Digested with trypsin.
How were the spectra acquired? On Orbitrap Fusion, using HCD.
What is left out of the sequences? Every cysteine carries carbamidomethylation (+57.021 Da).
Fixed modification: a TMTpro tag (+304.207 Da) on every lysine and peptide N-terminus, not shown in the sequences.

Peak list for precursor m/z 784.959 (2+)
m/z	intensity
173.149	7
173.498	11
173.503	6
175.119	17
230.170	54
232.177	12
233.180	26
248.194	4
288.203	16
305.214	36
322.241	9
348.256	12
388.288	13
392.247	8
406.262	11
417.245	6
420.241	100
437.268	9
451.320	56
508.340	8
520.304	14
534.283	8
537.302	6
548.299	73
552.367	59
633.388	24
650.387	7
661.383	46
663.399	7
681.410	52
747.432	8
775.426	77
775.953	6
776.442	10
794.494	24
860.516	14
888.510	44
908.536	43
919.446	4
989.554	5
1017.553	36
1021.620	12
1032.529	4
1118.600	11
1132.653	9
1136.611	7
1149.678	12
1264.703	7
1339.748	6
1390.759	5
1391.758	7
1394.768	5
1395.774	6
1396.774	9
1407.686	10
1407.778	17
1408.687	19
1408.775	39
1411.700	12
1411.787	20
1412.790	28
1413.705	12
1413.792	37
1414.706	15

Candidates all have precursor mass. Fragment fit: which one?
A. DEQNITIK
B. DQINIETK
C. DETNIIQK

The answer is B.

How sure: 0.99
Fragment annotation: 451.32 (y1+); 552.37 (y2+); 681.41 (y3+); 794.49 (y4+); 908.54 (y5+); 1021.62 (y6+); 1149.68 (y7+); 420.24 (b1+); 548.30 (b2+); 661.38 (b3+); 775.43 (b4+); 888.51 (b5+); 1017.55 (b6+); 1118.60 (b7+); 663.40 (y3-H2O+); 1132.65 (y7-NH3+); 392.25 (a1+); 520.30 (a2+); 633.39 (a3+); 747.43 (a4+); 860.52 (a5+); 989.55 (a6+); 775.95 (precursor-H2O++); 776.44 (precursor-NH3++); 305.21 (intact tag)